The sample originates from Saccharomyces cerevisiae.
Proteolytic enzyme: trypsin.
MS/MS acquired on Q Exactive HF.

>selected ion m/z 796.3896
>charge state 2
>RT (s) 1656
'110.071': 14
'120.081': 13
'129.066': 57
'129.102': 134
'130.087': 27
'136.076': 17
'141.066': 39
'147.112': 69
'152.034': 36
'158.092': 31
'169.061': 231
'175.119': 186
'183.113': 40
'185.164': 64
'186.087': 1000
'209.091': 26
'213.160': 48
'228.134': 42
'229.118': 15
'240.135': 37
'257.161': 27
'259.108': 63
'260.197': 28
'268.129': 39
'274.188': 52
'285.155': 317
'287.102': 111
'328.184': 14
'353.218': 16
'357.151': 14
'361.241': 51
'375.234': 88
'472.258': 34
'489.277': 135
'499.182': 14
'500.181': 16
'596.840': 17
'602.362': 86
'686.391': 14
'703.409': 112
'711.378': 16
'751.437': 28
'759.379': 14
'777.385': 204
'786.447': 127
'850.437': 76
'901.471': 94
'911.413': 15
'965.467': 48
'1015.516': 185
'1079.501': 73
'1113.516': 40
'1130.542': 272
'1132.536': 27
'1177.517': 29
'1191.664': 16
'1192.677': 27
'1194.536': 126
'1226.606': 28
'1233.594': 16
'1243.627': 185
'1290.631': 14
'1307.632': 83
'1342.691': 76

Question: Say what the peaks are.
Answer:
175.12  y1+
274.19  y2+
375.23  y3+
489.28  y4+
602.36  y5+
703.41  y6+
850.44  y7+
965.47  y8+
1194.54  y10+
1307.63  y11+
186.09  b2+
285.16  b3+
786.45  y7-CH4SO+
901.47  y8-CH4SO+
1015.52  y9-CH4SO+
1130.54  y10-CH4SO+
1177.52  y10-NH3+
1243.63  y11-CH4SO+
1342.69  y12-CH4SO+
169.06  b2-NH3+
268.13  b3-NH3+
158.09  a2+
257.16  a3+
185.16  VL-CO internal
213.16  VL internal
228.13  QV internal
229.12  LD internal
328.18  VLD internal

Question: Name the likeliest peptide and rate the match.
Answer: GQVLDNDM(ox)TLNTVR, probability 0.99

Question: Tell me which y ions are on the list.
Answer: y1, y2, y3, y4, y5, y6, y7, y8, y10 and y11.

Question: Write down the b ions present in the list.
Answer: b2 and b3.

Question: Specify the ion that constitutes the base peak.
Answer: The peak at m/z 186.087 is b2+: the first 2 residues (GQ), charge 1+.

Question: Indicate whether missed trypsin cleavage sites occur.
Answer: None.